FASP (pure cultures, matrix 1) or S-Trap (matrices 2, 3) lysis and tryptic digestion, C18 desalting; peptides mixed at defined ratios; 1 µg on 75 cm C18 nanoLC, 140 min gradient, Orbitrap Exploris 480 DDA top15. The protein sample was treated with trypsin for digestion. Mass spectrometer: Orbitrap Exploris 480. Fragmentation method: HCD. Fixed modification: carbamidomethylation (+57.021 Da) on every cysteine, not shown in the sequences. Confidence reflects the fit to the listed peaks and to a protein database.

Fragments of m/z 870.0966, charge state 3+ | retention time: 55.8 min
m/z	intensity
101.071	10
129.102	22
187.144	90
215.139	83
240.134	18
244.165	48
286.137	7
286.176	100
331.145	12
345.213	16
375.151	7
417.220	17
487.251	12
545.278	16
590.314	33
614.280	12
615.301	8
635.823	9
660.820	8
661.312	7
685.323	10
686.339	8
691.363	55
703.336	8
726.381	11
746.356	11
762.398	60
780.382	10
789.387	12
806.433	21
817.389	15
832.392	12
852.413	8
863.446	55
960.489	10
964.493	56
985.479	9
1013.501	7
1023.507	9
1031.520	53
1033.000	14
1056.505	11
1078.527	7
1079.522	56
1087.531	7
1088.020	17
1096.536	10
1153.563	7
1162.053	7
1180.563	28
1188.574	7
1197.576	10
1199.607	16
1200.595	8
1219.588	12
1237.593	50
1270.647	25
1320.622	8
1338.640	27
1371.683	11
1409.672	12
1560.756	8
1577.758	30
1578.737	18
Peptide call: TLAMQSAEKAPAATGTDTTATGSTTPK 99%
PTMs: none | Molecular formula: C107H182N30O43S | Share of listed intensity explained: 87% | Cleavages seen: 20 of 26 | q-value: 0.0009
Annotation: 101.071 imm(Q) | 129.102 y1-H2O | 187.144 a2 | 215.139 b2 | 240.134 internal-APA | 244.165 y2 | 286.176 b3 | 331.145 internal-AMQ | 345.213 y3 | 375.151 internal-TGTD | 417.220 b4 | 545.278 b5 | 590.314 y6 | 635.823 b13++ | 660.820 y14-H2O++ | 661.312 y14-NH3++ | 685.323 b7-H2O | 686.339 b14++ | 691.363 y7 | 703.336 b7 | 762.398 y8 | 780.382 y17-H2O++ | 789.387 y17++ | 832.392 b8 | 863.446 y9 | 960.489 b9 | 964.493 y10 | 1013.501 b10-H2O | 1023.507 y22-H2O++ | 1031.520 b10 | 1079.522 y11 | 1087.531 y23-H2O++ | 1088.020 y23-NH3++ | 1096.536 y23++ | 1162.053 y24++ | 1180.563 y12 | 1188.574 y25-H2O++ | 1197.576 y25++ | 1199.607 b12 | 1219.588 y13-H2O | 1237.593 y13 | 1270.647 b13 | 1320.622 y14-H2O | 1338.640 y14 | 1371.683 b14 | 1409.672 y15 | 1560.756 y17-NH3 | 1577.758 y17